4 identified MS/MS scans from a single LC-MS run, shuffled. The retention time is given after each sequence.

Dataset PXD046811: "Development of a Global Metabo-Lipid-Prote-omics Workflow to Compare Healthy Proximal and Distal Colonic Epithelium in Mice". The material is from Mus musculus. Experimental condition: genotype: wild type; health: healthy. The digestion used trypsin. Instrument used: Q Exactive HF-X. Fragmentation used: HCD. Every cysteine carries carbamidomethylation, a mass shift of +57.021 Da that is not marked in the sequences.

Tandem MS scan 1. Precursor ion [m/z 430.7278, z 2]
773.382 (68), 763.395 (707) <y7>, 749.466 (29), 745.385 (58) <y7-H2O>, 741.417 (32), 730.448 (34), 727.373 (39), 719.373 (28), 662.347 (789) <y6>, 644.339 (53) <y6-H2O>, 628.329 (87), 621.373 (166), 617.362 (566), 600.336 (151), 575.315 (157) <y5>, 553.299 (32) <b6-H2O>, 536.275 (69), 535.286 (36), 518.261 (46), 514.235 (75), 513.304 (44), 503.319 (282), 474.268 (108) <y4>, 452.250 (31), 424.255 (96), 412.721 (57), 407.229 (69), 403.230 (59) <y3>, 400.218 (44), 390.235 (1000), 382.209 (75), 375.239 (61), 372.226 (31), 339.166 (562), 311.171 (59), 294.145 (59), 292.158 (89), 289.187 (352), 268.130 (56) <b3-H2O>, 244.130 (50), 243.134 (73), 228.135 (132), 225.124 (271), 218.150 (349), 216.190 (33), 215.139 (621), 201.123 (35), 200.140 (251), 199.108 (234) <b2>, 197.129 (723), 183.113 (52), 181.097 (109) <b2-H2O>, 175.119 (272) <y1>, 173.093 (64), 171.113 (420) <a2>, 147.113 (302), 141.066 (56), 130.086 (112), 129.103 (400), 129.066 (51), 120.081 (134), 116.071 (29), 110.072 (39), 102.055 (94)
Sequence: PTSTALDR, 0.99
RT: 46.0 min

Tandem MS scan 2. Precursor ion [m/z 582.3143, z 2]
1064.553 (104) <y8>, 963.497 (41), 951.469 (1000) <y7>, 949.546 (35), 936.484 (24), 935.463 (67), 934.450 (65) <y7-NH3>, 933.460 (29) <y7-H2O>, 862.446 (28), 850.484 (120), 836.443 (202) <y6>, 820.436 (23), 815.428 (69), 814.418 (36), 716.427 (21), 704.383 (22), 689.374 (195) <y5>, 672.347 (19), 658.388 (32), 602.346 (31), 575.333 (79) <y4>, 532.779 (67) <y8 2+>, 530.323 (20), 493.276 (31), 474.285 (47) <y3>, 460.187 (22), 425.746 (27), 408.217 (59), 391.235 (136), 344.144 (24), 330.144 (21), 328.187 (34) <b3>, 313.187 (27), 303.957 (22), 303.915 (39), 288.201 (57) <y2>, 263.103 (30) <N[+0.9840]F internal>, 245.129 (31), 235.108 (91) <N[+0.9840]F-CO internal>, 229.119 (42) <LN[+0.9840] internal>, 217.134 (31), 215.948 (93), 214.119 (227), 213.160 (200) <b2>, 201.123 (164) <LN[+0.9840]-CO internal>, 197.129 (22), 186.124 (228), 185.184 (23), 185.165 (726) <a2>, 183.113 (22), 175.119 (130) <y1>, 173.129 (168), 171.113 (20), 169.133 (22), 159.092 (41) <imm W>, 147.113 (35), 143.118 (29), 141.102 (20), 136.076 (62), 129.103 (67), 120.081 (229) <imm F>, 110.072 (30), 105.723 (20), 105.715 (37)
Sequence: VLN[+0.9840]FNTWIR, 0.99
RT: 96.2 min

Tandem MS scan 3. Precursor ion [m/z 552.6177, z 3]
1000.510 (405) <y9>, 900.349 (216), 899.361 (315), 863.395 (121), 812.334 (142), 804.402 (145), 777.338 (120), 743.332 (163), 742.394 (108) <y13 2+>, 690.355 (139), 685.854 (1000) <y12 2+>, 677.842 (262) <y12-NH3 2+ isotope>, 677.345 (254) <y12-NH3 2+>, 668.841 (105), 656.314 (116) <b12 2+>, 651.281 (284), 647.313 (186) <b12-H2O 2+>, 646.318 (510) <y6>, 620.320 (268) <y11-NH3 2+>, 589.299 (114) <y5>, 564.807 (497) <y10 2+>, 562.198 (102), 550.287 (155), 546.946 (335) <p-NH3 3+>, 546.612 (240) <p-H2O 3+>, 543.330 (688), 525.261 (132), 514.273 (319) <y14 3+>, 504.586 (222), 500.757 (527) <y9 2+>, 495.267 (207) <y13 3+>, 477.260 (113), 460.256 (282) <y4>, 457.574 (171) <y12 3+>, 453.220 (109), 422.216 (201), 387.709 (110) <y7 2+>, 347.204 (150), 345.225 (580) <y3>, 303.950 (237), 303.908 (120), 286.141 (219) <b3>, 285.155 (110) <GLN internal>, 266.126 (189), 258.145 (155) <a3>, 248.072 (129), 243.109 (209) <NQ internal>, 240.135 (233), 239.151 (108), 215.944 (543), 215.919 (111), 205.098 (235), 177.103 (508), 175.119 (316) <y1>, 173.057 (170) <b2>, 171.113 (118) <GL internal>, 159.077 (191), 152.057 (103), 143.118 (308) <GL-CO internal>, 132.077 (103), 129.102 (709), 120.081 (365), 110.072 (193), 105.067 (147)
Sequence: DGLNQKPEKGEN[+0.9840]GIR, 0.99
RT: 30.6 min

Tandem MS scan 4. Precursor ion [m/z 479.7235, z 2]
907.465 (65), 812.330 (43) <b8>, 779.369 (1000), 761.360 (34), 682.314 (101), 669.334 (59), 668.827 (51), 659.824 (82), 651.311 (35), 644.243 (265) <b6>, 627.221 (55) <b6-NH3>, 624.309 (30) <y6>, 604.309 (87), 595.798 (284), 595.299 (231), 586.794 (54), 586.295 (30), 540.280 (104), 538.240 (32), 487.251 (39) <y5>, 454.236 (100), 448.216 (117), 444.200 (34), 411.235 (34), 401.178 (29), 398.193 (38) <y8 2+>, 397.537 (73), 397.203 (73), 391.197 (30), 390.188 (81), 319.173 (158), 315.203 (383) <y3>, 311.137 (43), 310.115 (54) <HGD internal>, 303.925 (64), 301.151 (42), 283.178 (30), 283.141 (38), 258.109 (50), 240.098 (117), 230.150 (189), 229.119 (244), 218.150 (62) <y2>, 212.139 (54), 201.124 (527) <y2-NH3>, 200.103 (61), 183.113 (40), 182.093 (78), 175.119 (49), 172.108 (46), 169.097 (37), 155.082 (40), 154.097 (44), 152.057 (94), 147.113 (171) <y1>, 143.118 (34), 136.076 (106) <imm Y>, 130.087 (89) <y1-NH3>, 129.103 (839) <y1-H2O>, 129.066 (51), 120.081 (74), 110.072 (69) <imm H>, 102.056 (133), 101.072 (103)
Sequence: YGNHGDPAK, 0.99
RT: 34.4 min